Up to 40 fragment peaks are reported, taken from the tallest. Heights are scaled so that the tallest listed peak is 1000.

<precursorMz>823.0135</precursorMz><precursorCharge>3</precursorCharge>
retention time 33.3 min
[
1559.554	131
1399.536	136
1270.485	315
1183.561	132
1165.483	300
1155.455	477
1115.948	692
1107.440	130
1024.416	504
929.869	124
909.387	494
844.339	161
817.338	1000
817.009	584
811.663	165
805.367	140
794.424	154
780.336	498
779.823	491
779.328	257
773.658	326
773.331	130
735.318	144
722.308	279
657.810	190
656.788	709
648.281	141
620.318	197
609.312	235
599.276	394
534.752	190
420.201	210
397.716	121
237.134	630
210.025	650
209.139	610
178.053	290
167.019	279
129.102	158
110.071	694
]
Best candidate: HVTRDGKNC[Carbamidomethyl]EDMDEC[Carbamidomethyl]SIRNM (confident)
PTMs: carbamidomethylation on C9 and carbamidomethylation on C15; Share of listed intensity explained: 75%; Bond coverage: 13 of 19; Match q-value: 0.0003; Source protein: Fibrillin-1 (FBN1, P35555); Location: 562-581; Protein's organism: Homo sapiens; Peptide ends: one end was not made by the enzyme
Peak identities: 817.338 [precursor-NH3+++] | 656.788 [b11++] | 110.071 [Imm-H] | 1115.948 [y18++] | 237.134 [b2] | 209.139 [a2] | 817.009 [precursor-H2O+++] | 1024.416 [y8] | 909.387 [y7] | 779.823 [b13++] | 1155.455 [y9] | 599.276 [b10++] | 1270.485 [y10] | 1165.483 [y19++] | 722.308 [b12++] | 609.312 [b5] | 420.201 [y3] | 620.318 [y5] | 534.752 [b9++] | 844.339 [b14++] | 794.424 [b7] | 648.281 [b11-NH3++] | 1399.536 [y11] | 1559.554 [y12] | 1107.440 [y18-NH3++] | 929.869 [y15++] | 397.716 [b7++]

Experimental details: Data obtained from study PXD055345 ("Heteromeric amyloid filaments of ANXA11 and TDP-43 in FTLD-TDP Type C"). Source species: Homo sapiens. Conditions of this sample: material: prefrontal cortex, sarkosyl-insoluble filament extract; clinical group: FTLD-TDP type C; extract: sarkosyl-insoluble, chymotrypsin digest; fraction: 1. Enzymatic digestion was performed using chymotrypsin. Run on Q Exactive Plus, fragmented with HCD.